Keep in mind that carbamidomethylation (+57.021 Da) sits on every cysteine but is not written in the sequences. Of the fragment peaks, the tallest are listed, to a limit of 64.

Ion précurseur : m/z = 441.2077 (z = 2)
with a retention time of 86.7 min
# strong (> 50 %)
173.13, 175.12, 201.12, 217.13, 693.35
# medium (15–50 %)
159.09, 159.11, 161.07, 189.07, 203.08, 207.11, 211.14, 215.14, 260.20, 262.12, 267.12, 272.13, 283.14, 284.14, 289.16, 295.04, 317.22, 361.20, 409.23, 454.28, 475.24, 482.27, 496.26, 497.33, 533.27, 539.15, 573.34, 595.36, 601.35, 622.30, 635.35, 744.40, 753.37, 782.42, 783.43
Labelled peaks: {"y1 +R": 175.12, "y2 +W": 361.20, "y4 +NF": 622.30, "y5 +A": 693.35, "b2 +GM": 189.07, "a2": 161.07, "immonium W": 159.09}
Assignment: GMANFWR
P(correct): 90%
Also possible: n/a
Mods: none
Chemical formula: C40H56N12O9S
Explained intensity: 23%
Protein match: CC-adding tRNA nucleotidyltransferase (aq_2158, O67911)
Position in protein: 396-402
Taxon: Aquifex aeolicus
Residues whose order the peaks leave open: G1-M2, N4-F5

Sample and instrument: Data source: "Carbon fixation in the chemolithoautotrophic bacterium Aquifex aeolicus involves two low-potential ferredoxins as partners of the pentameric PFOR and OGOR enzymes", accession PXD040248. The biological material was derived from Aquifex aeolicus. Sample conditions: strain: VF5; material: cells; medium: SME mineral medium with thiosulfate under H2/CO2; time: late exponential phase; extract: total protein extract (5% SDS), S-Trap digestion. The peptides come from proteins digested with trypsin. How were the spectra acquired? On Q Exactive, using HCD.